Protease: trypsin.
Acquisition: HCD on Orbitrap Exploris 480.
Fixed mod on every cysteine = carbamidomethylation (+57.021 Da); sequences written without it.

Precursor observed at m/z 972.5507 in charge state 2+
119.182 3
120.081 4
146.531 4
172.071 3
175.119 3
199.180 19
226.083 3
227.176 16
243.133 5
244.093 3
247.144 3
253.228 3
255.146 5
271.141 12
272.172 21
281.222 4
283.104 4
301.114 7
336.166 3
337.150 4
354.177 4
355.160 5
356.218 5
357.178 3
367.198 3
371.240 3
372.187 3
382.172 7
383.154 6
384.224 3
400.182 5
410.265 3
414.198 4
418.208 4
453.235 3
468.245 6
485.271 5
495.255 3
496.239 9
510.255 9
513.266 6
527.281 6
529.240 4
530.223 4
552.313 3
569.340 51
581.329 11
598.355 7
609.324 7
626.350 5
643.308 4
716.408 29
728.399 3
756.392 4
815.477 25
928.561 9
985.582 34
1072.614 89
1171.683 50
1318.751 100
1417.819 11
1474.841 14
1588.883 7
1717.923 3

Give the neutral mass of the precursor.
Taking the proton mass 1.00728 off the m/z and then multiplying by 2 gives 1943.087 Da.

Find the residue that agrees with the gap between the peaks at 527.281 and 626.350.
It works out to 99.069, which fits valine (V) (residue mass 99.068).

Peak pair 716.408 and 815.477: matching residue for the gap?
The interval measures 99.069 and matches valine (V), residue mass 99.068.

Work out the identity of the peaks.
175.119,y1
272.172,y2
371.240,y3
569.340,y5
716.408,y6
815.477,y7
928.561,y8
985.582,y9
1072.614,y10
1171.683,y11
1318.751,y12
1417.819,y13
1474.841,y14
1588.883,y15
1717.923,y16
227.176,b2
356.218,b3
527.281,b5
626.350,b6
255.146,y2-NH3
552.313,y5-NH3
453.235,b4-NH3
510.255,b5-NH3
609.324,b6-NH3
756.392,b7-NH3
199.180,a2
598.355,a6
172.071,int. NG
226.083,int. EN-H2O
243.133,int. LE
244.093,int. EN
247.144,int. VF
271.141,int. NGV
283.104,int. ENG-H2O
301.114,int. ENG
357.178,int. LEN
400.182,int. ENGV
414.198,int. LENG
418.208,int. NGVF
120.081,F immonium

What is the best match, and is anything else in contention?
LLENGVFVSGIVFPTVPR [99%]

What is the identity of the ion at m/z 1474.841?
That peak, m/z 1474.841, is y14: the last 14 residues (GVFVSGIVFPTVPR), charge 1+.

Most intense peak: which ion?
The identity of the m/z 1318.751 peak is y12: the last 12 residues (FVSGIVFPTVPR), charge 1+.

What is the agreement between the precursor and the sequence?
Calculated m/z 972.5513 implies an error of -0.6 ppm.